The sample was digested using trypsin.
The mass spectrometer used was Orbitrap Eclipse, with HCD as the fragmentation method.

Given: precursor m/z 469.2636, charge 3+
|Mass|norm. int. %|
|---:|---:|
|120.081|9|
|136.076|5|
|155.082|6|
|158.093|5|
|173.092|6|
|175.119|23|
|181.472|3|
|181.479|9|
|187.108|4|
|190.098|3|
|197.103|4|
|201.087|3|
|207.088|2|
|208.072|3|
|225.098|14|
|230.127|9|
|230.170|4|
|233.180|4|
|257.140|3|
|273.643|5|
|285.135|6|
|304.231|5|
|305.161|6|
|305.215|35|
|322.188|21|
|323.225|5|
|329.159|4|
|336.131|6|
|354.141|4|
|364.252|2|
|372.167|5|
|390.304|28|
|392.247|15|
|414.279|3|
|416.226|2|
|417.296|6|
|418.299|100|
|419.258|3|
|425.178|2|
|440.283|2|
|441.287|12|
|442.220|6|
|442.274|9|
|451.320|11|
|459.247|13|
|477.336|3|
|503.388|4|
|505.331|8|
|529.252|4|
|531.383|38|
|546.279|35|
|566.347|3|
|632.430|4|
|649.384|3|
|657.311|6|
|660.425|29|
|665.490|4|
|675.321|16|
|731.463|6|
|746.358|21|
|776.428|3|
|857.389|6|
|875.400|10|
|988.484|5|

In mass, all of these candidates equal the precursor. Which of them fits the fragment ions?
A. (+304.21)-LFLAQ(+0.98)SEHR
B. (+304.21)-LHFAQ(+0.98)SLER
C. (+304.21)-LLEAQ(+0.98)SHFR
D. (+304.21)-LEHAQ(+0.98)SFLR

(+304.21)-LLEAQ(+0.98)SHFR (C). Series b and y, matched ions: 3 for A, 3 for B, 14 for C and 3 for D.

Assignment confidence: 99%
Fragment ions: 175.119 y1+; 322.188 y2+; 459.247 y3+; 230.127 y3++; 546.279 y4+; 273.643 y4++; 675.321 y5+; 746.358 y6+; 875.400 y7+; 988.484 y8+; 418.299 b1+; 531.383 b2+; 660.425 b3+; 731.463 b4+; 158.093 y1-NH3+; 305.161 y2-NH3+; 442.220 y3-NH3+; 529.252 y4-NH3+; 657.311 y5-H2O+; 329.159 y5-H2O++; 857.389 y7-H2O+; 390.304 a1+; 503.388 a2+; 632.430 a3+; 173.092 EA-CO internal; 197.103 SH-CO internal; 201.087 EA internal; 207.088 SH-H2O internal; 225.098 SH internal; 257.140 HF-CO internal; 285.135 HF internal; 336.131 Q(+0.98)SH-H2O internal; 354.141 Q(+0.98)SH internal; 372.167 SHF internal; 425.178 AQ(+0.98)SH internal; 120.081 imm F; 305.215 tag ion